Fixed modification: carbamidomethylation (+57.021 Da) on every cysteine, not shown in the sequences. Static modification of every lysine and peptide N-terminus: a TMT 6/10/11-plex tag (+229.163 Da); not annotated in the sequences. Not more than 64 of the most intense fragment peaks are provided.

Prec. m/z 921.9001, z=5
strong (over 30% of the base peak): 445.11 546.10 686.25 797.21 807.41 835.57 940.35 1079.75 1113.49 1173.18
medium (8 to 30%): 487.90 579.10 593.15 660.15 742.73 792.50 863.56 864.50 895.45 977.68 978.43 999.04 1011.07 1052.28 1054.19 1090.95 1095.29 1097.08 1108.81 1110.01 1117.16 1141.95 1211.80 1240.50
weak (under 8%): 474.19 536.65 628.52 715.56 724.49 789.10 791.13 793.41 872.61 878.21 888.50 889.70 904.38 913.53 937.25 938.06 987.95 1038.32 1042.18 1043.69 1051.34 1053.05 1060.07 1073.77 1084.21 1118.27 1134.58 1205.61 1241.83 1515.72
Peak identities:
y6: 888.50
y6²⁺: 445.11
y8²⁺: 546.10
y9: 1205.61
y10²⁺: 660.15
y11²⁺: 724.49
y12²⁺: 789.10
y18²⁺: 1060.07
y20³⁺: 797.21
y21³⁺: 835.57
b5²⁺: 487.90
b7²⁺: 593.15
b8²⁺: 628.52
b9²⁺: 686.25
b10²⁺: 742.73
b11²⁺: 807.41
b12²⁺: 863.56
b13²⁺: 937.25
b15²⁺: 1052.28
b16²⁺: 1110.01
b23³⁺: 977.68
Match: GLGCKPIADIELFTEDRLGSADLVEEIDSDGSKIVR, 99%
Formula: C192[13C]12H337N48[15N]3O66S
Share of listed intensity explained: 43%
Cleavages seen: 18 of 35
Neutral mass: 4604.464 Da

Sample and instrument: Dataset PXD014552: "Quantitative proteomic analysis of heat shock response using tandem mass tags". The biological material was derived from Saccharomyces cerevisiae. Sample conditions: run type: fraction series; method: TMT 2-plex, multinotch SPS-MS3, Orbitrap Fusion; fraction: super-fraction 6. Low-resolution MS/MS; allow 0.5 m/z on fragment masses.